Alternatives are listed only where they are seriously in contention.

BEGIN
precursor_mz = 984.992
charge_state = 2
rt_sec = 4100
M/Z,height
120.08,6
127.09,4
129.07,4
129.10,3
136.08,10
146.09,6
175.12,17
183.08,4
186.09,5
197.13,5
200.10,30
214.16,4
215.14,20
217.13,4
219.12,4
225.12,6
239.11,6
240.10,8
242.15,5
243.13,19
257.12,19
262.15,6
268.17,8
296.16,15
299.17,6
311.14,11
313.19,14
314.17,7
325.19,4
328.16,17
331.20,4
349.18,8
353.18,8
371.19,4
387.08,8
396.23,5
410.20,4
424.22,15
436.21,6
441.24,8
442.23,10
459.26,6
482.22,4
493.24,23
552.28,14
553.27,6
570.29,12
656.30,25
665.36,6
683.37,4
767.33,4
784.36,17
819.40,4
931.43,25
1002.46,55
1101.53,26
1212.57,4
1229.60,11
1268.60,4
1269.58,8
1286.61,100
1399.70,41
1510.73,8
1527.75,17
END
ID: ELAQQIGQVAFQYGSSSR
ID confidence: 99%
Could also be: none in contention
Mods: none; Molecular formula: C85H133N25O29; Theoretical neutral mass: 1967.9701 Da; Share of listed intensity explained: 85%; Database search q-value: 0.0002; From protein: RNA helicase (PTSG_11191, F2USP3); Protein's organism: Salpingoeca rosetta; Observed mass: 1967.969 Da
Labelled peaks:
- 1286.61: y12
- 1002.46: y9
- 1399.70: y13
- 200.10: internal AQ
- 1101.53: y10
- 931.43: y8
- 656.30: y6
- 493.24: y5
- 215.14: a2
- 257.12: internal QQ
- 243.13: b2
- 175.12: y1
- 328.16: internal AQQ
- 784.36: y7
- 1527.75: y14
- 424.22: b4-18
- 296.16: b3-18
- 552.28: b5-18
- 313.19: internal LAQ
- 570.29: b5
- 1229.60: y11
- 442.23: b4
- 136.08: imm Y
- 441.24: internal LAQQ
- 1510.73: y14-17
- 1269.58: y12-17
- 349.18: y3
- 314.17: b3
- 225.12: b2-18
- 120.08: imm F
- 553.27: b5-17
- 665.36: b6-18
- 436.21: y4
- 299.17: internal QIG
- 262.15: y2
- 186.09: internal GQ
- 242.15: internal QI
- 767.33: y7-17
- 1268.60: y12-18
- 683.37: b6
- 819.40: y15-18^2
- 214.16: internal QI-28
- 1212.57: y11-17

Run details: Protein cleavage by trypsin.